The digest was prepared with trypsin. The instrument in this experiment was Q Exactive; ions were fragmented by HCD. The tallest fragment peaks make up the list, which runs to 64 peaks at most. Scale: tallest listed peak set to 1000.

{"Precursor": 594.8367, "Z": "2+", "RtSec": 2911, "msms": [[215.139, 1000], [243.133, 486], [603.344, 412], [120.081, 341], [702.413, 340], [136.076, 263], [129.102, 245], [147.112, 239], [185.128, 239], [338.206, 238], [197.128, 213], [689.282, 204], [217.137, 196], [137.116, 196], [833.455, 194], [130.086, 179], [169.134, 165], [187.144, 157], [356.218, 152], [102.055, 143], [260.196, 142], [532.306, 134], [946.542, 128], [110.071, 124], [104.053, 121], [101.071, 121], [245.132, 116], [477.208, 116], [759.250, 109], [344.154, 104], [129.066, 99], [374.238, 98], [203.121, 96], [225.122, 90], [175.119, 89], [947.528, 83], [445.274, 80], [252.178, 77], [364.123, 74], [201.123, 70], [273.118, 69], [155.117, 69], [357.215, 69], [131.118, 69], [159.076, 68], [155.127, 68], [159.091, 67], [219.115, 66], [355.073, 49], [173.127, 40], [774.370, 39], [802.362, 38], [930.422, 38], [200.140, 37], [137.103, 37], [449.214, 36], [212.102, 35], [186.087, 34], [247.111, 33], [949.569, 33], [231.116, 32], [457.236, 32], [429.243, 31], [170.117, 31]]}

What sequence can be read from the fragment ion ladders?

Charge 2+ and m/z 594.8367 put the neutral mass of the precursor at 1187.659 Da.

y series, reading in from the C-terminus, initial value water plus a proton (19.018):
y1 147.112: +128.094 = K
y2 260.196: +113.084 = L/I
y3 374.238: +114.042 = N
y4 445.274: +71.036 = A
y5 532.306: +87.032 = S
y6 603.344: +71.038 = A
y7 702.413: +99.069 = V
y8 833.455: +131.042 = M
y9 946.542: +113.087 = L/I
End of the y ladder to MH+: 242.12 = tentatively E + L/I, or K + N, order unknown

b ions: N-terminus first, starting mass one proton (1.007):
b2 243.133: +242.126 = tentatively E + L/I, or K + N, order unknown
b3 356.218: +113.085 = L/I

That gives <242.126>LMVASANLK; these steps do not settle the rest. Mass does not tell L from I, so L stands for either.

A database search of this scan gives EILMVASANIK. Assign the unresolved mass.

The gap of 242.126 is EI, calculated 242.127.
Total: 1187.658 Da calculated, 1187.659 Da from the precursor.

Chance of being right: 99%
Peaks accounted for: a1 = 102.055; Imm-M = 104.053; y1-H2O = 129.102; y1-NH3 = 130.086; y1 = 147.112; int. AS = 159.076; int. AN = 186.087; int. MV-CO = 203.121; a2 = 215.139; int. LM-CO = 217.137; b2-H2O = 225.122; int. MV = 231.116; b2 = 243.133; int. LM = 245.132; y2 = 260.196; int. SAN = 273.118; b3-H2O = 338.206; int. ASAN = 344.154; b3 = 356.218; y3-NH3 = 357.215; y3 = 374.238; y4 = 445.274; y5 = 532.306; y6 = 603.344; y7 = 702.413; y8 = 833.455; y9 = 946.542